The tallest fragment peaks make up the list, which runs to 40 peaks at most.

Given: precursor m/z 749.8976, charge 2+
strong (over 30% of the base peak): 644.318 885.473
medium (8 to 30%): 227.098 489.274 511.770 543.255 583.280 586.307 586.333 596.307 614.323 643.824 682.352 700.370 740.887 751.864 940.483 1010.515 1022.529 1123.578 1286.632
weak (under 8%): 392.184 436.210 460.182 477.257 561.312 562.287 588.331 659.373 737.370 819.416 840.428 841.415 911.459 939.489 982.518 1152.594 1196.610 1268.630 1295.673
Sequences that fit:
* VIYTHPEVAWVGK	99%
Mods: none; Chemical formula: C72H107N17O18; Calculated mass: 1497.7980 Da; Error: -11.6 ppm; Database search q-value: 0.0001
Ion assignments: 489.274 -> y4, 659.373 -> y6, 885.473 -> y8, 1022.529 -> y9, 511.770 -> y9++, 1123.578 -> y10, 562.287 -> y10++, 1286.632 -> y11, 643.824 -> y11++, 700.370 -> y12++, 477.257 -> b4, 614.323 -> b5, 840.428 -> b7, 939.489 -> b8, 1010.515 -> b9, 1196.610 -> b10, 1295.673 -> b11, 1268.630 -> y11-H2O, 596.307 -> b5-H2O, 586.333 -> a5, 740.887 -> parent-H2O++, 227.098 -> internal PE, 583.280 -> internal PEVAW, 682.352 -> internal PEVAWV

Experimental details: Sample details: organism: Macaca fascicularis; material: sperm. Digest: trypsin. Instrument used: timsTOF Pro.